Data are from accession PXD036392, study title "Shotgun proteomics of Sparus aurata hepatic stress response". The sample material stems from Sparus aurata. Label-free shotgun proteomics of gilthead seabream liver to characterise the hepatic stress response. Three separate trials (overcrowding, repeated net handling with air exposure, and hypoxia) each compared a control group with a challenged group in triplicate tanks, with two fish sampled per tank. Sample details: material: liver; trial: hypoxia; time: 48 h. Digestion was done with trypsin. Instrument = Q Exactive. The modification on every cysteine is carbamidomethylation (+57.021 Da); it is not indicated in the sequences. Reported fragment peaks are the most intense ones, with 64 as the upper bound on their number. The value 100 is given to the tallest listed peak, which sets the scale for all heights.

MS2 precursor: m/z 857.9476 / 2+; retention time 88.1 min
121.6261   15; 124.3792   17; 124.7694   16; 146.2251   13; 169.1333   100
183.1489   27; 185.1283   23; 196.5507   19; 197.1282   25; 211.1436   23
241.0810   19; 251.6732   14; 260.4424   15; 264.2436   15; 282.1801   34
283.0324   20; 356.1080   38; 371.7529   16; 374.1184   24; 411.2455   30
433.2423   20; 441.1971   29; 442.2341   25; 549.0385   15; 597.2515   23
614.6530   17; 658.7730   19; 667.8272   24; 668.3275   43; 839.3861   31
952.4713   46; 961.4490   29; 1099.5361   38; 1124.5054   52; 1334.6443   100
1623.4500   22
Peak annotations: 185.1283 -> b2, 282.1801 -> b3, 411.2455 -> y3, 667.8272 -> y11++, 961.4490 -> y8, 1124.5054 -> y9, 1334.6443 -> y11
Peptide candidates:
- IAPVPLYNSFSDVHR 90%
Chemical formula: C79H119N21O22
Monoisotopic mass: 1713.8839 Da
Precursor error: -1.9 ppm
Intensity explained: 28%
Bond coverage: 6 of 14
Observed mass: 1713.881 Da
Stretches of unproven order: I1-A2, P5-L6, N8-D12, V13-R15